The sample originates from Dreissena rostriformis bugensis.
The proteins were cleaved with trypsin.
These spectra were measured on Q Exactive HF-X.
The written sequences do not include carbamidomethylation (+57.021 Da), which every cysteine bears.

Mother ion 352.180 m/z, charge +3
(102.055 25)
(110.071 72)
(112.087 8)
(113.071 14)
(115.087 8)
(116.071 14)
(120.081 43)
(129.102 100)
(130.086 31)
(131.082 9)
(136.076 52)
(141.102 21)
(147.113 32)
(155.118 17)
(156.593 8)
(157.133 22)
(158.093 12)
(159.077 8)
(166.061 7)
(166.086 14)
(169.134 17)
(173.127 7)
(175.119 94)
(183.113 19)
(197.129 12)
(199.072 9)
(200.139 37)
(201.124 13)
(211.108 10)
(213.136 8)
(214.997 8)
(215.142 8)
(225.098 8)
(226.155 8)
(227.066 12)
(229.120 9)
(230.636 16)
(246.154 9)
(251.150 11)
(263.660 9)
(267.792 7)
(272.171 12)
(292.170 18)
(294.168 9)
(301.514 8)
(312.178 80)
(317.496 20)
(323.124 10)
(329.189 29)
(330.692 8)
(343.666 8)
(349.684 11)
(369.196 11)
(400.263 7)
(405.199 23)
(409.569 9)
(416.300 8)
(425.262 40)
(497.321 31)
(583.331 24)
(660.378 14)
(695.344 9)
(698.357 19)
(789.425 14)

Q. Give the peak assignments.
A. 102.055 -> immonium E, 110.071 -> immonium H, 112.087 -> immonium R-NH3, 156.593 -> y2++, 158.093 -> y1-NH3+, 175.119 -> y1+, 200.139 -> a2+, 211.108 -> b2-NH3+, 213.136 -> y3++, 263.660 -> y4++, 292.170 -> y5++, 294.168 -> y2-H2O+, 312.178 -> y2+, 349.684 -> y6++, 405.199 -> y7-H2O++, 425.262 -> y3+, 583.331 -> y5+, 698.357 -> y6+

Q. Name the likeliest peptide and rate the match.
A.
  NLEDGTIHR | 99%